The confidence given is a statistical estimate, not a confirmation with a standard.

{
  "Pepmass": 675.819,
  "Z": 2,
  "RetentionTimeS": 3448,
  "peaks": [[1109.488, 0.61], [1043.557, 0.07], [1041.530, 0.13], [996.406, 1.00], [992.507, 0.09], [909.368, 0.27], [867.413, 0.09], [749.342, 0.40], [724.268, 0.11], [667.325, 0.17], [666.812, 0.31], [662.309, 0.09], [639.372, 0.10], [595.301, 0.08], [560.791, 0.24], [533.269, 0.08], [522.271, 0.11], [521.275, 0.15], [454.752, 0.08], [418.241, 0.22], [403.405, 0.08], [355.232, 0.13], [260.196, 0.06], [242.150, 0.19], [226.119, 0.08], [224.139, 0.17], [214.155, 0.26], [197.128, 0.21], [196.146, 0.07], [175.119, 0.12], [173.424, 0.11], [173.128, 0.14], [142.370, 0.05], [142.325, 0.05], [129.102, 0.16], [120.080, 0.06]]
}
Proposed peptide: QLISC[+57.0215]SEDGSVR
Confidence: 99%
Alternative assignments: none close
Modified residues: carbamidomethylation on C5
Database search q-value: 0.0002
Species: Homo sapiens
Measured neutral mass: 1349.623 Da
Peak assignments:
175.119	y1
418.241	y4
533.269	y5
662.309	y6
749.342	y7
909.368	y8
996.406	y9
1109.488	y10
242.150	b2
355.232	b3
224.139	b2-H2O
214.155	a2
666.812	p-H2O++

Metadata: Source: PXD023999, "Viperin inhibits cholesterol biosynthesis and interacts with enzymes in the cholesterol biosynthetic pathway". The analysed material came from Homo sapiens. Experimental condition: strain: HEK293T; material: cells; genotype: 3x-FLAG empty vector; treatment: anti-FLAG pull-down; extract: anti-FLAG immunoprecipitation. The digestion used trypsin. Instrument: Orbitrap Fusion (fragmentation by HCD).